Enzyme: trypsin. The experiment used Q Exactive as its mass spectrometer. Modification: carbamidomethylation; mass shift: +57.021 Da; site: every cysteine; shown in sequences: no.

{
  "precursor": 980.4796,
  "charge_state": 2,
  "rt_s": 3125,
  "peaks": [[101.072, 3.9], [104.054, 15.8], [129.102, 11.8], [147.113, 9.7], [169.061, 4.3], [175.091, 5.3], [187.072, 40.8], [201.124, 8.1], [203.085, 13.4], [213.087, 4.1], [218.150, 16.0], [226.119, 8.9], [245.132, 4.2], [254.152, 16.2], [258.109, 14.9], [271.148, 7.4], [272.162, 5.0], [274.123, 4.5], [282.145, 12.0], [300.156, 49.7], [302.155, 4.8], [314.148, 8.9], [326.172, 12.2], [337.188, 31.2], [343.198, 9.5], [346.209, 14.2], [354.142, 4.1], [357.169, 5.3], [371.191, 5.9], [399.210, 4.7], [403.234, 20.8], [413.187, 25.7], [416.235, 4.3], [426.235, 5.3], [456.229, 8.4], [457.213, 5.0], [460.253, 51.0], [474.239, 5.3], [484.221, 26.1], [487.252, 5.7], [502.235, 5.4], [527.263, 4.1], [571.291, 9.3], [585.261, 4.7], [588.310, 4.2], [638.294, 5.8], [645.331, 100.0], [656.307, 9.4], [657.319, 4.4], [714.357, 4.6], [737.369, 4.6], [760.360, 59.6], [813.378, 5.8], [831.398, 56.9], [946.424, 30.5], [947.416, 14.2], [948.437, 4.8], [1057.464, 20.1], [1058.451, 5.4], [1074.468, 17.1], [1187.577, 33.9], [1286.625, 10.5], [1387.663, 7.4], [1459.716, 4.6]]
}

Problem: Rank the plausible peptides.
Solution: EGLMAATVLQDAN(deam)GQGGGAAK
Match probability: 99%

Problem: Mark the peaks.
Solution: y8 645.331, y9 760.360, y10 831.398, y6 460.253, b3 300.156, b2 187.072, y13 1187.577, y11 946.424, b5-H2O 484.221, b4-H2O 413.187, y5 403.234, y12-NH3 1057.464, y2 218.150, imm. M 104.054, y4 346.209, int. MA 203.085, b3-H2O 282.145, y1-H2O 129.102, y14 1286.625, y1 147.113, int. AATV 343.198, b7-H2O 656.307, y7-NH3 571.291, y2-NH3 201.124, b5 502.235, a5 474.239, int. MA-CO 175.091, a3 272.162, int. GLM 302.155, int. MAA 274.123, b2-H2O 169.061, int. LM 245.132, y7 588.310, imm. Q 101.072

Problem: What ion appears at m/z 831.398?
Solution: m/z 831.398 is due to y10, that is, the last 10 residues (ANGQGGGAAK), charge 1+.

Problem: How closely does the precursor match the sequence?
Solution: A theoretical m/z of 980.4757 puts the error at +4.0 ppm.

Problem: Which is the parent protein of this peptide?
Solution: Periplasmic binding protein domain-containing protein (HMPREF9195_00919, A0AA87NRE5, Treponema medium), residues 272 to 292.

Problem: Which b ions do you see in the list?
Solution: b2, b3 and b5.